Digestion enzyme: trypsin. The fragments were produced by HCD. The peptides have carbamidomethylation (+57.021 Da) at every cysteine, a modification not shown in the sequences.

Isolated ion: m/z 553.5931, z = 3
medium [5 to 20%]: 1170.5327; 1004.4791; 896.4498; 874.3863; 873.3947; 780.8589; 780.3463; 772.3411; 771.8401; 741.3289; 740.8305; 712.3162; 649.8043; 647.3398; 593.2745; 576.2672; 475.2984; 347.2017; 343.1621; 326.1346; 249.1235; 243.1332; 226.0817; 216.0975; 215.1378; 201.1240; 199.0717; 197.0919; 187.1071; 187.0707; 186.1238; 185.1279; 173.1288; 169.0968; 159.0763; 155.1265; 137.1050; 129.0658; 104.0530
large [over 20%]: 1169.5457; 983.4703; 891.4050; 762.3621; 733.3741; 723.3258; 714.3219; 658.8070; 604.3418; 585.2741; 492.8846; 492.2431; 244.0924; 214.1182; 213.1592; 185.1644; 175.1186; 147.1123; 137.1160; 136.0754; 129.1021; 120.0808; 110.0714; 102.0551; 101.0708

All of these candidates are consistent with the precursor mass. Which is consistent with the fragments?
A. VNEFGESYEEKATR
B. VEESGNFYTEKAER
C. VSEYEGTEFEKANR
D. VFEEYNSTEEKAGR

Option A, VNEFGESYEEKATR.

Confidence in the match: 0.99
Ions assigned: y1 +R at 175.1186, y3 +AT at 347.2017, y4 +K at 475.2984, y5 +E at 604.3418, y6 +E at 733.3741, y7 +Y at 896.4498, y8 +S at 983.4703, y8++ at 492.2431, y10 +GE at 1169.5457, y10++ at 585.2741, y11++ +F at 658.8070, y12++ +E at 723.3258, y13++ +N at 780.3463, b2 +VN at 214.1182, b3 +E at 343.1621, y10-H2O++ at 576.2672, y11-H2O++ at 649.8043, y12-H2O++ at 714.3219, y13-NH3++ at 771.8401, b2-NH3 at 197.0919, b3-NH3 at 326.1346, a2 at 186.1238, int GE-CO at 159.0763, int GE at 187.0707, int NE-CO at 216.0975, int NE-H2O at 226.0817, int NE at 244.0924, E immonium at 102.0551, F immonium at 120.0808, Y immonium at 136.0754, y13-NH3++ 13C at 772.3411